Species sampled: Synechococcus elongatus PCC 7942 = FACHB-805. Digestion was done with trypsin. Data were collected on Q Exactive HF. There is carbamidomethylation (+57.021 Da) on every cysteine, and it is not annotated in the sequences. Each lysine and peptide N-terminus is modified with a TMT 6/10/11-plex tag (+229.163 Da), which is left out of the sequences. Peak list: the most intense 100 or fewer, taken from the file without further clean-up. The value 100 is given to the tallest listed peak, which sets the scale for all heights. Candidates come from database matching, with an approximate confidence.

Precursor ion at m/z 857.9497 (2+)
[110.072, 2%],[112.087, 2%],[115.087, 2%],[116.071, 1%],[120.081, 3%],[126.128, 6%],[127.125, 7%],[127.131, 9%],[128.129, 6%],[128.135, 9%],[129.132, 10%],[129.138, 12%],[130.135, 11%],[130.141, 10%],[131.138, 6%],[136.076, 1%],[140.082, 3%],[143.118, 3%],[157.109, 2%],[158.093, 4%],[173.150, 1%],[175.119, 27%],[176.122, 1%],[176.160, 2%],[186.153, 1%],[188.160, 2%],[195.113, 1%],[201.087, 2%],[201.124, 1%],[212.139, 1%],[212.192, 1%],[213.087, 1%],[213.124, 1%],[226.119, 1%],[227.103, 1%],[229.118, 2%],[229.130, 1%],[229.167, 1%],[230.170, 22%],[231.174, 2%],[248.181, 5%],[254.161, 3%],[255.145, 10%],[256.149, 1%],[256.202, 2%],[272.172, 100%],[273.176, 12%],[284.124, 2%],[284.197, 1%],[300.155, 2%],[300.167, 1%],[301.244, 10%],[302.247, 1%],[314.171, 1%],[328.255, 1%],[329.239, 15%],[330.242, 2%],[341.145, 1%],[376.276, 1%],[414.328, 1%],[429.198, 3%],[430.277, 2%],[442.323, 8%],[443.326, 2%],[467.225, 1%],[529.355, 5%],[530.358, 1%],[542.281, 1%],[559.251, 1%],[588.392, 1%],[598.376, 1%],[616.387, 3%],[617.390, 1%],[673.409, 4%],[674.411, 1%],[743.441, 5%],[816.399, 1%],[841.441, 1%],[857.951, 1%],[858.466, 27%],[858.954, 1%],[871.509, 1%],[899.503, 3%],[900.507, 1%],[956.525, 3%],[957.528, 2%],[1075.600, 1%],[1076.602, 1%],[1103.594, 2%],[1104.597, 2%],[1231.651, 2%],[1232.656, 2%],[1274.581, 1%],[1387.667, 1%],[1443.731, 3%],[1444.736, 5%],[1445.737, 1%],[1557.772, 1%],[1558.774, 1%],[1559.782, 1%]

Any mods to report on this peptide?
No reportable modification.

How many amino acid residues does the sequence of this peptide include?
14 amino acid residues.

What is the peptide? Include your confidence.
VISSGPEGFQPDPR 99%

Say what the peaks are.
y2 = 272.172 | y1 = 175.119 | cleaved tag = 230.170 | b1 = 329.239 | y2+i = 273.176 | reporter ion = 129.138 | reporter ion = 130.135 | reporter ion = 130.141 | a1 = 301.244 | reporter ion = 129.132 | y2-17 = 255.145 | reporter ion = 127.131 | reporter ion = 128.135 | b2 = 442.323 | reporter ion = 127.125 | reporter ion = 126.128 | reporter ion = 128.129 | reporter ion = 131.138 | b3 = 529.355 | y1-17 = 158.093 | b5 = 673.409 | y2-18 = 254.161 | b4 = 616.387 | b8 = 956.525 | b7 = 899.503 | immonium F = 120.081 | b12 = 1443.731 | immonium R-17 = 112.087 | b10+i = 1232.656 | b1+i = 330.242 | b9 = 1103.594 | b8+i = 957.528 | b9+i = 1104.597 | b10 = 1231.651 | cleaved tag+i = 231.174 | b2+i = 443.326 | int(GPE) = 284.124 | y1-18 = 157.109 | a9 = 1075.600 | b5+i = 674.411 | a9+i = 1076.602 | y1+i = 176.122 | int(PE) = 227.103 | a2 = 414.328 | b7+i = 900.507 | b4-18 = 598.376 | b3+i = 530.358 | a1+i = 302.247 | a4 = 588.392 | y2-17+i = 256.149 | a7 = 871.509 | precursor^2 = 857.951 | y7 = 816.399 | b4+i = 617.390 | int(IS) = 201.124 | y4-17 = 467.225 | int(PEGFQ) = 559.251 | int(QPD) = 341.145 | int(PD) = 213.087 | int(QP) = 226.119

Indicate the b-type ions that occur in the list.
b1, b2, b3, b4, b5, b7, b8, b9, b10 and b12.

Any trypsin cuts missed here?
No, none.

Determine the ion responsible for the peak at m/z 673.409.
That's b5 at m/z 673.409, in other words the first 5 residues (VISSG), charge 1+.

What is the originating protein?
RNA-binding region RNP-1 (Synpcc7942_0790, Q31Q47), residues 111 to 124; the same sequence is also encoded elsewhere (other genes: 1).